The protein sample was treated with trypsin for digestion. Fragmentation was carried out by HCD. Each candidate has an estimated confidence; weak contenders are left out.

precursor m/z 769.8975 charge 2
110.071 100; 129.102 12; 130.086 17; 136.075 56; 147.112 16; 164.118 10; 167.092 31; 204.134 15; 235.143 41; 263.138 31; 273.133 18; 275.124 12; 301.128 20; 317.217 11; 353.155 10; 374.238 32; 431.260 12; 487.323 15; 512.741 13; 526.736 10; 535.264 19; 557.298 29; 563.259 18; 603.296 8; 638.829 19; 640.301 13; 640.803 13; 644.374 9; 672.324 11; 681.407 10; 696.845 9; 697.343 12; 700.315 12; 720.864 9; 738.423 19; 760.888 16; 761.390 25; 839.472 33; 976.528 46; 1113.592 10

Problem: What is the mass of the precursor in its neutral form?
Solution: Take the m/z, subtract 1.00728, multiply what remains by 2, and you get 1537.780 Da.

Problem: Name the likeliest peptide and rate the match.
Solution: VYYHHTGH(cam)IGGIK
Probability: 0.90

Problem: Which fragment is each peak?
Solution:
| m/z | ion |
|---|---|
| 110.071 | imm. H |
| 129.102 | y1-H2O |
| 130.086 | y1-NH3 |
| 136.075 | imm. Y |
| 147.112 | y1 |
| 235.143 | a2 |
| 263.138 | b2 |
| 273.133 | int(YH-CO) |
| 275.124 | int(HH) |
| 301.128 | int(YH) |
| 317.217 | y3 |
| 353.155 | int(TGH(cam)) |
| 374.238 | y4 |
| 487.323 | y5 |
| 526.736 | b8^2+ |
| 535.264 | a4 |
| 557.298 | y10^2+ |
| 563.259 | b4 |
| 638.829 | y11^2+ |
| 640.301 | b11^2+ |
| 640.803 | b11^2+ isotope |
| 672.324 | a5 |
| 681.407 | y6 |
| 696.845 | b12^2+ |
| 697.343 | b12^2+ isotope |
| 700.315 | b5 |
| 738.423 | y7 |
| 760.888 | prec-H2O^2+ |
| 761.390 | prec-H2O^2+ isotope |
| 839.472 | y8 |
| 976.528 | y9 |
| 1113.592 | y10 |

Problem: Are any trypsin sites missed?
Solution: Zero missed sites.

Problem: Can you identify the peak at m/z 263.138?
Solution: You are looking at b2 at m/z 263.138, which corresponds to the first 2 residues (VY), charge 1+.

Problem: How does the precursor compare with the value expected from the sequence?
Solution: The theoretical m/z is 769.8968, which gives an error of +0.9 ppm.